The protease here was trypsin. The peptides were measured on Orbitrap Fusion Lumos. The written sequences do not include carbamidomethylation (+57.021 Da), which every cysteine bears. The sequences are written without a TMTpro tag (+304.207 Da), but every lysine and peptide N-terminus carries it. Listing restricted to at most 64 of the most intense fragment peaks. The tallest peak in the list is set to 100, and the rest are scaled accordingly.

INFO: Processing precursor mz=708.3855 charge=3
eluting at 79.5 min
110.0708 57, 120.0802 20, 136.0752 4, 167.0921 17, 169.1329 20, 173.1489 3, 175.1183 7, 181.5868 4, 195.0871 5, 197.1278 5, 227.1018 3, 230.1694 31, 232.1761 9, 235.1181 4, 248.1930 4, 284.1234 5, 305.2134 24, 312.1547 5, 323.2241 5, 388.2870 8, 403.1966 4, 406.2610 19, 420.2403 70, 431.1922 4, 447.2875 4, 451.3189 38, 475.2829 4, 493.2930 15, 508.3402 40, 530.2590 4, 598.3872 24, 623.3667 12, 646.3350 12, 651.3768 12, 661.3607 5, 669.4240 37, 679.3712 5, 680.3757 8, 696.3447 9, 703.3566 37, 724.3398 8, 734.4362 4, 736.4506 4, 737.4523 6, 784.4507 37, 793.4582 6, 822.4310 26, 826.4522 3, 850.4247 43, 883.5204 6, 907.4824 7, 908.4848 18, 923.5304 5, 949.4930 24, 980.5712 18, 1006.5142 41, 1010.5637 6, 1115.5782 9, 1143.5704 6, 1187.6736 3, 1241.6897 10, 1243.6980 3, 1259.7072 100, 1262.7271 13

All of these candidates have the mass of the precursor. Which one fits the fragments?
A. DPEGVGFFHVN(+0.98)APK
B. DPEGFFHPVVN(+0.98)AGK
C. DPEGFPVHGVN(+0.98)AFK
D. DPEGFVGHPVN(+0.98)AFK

(D)
Per candidate, the matched b and y ions number 7 for A, 7 for B, 9 for C and 13 for D.

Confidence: firm, 99%
Ions assigned:
imm. H	110.0708
imm. F	120.0802
internal GH-28	167.0921
internal PV-28	169.1329
internal GH	195.0871
internal PV	197.1278
internal PE	227.1018
internal HP	235.1181
internal PEG	284.1234
cleaved tag	305.2134
internal PVN(+0.98)	312.1547
b(1)	420.2403
internal PEGF	431.1922
y(1)	451.3189
internal PEGFV	530.2590
y(2)	598.3872
b(3)	646.3350
y(3)	669.4240
b(4)	703.3566
y(4)	784.4507
a(5)	822.4310
b(5)	850.4247
y(5)	883.5204
b(6)	949.4930
y(6)	980.5712
b(7)	1006.5142
a(8)	1115.5782
b(8)	1143.5704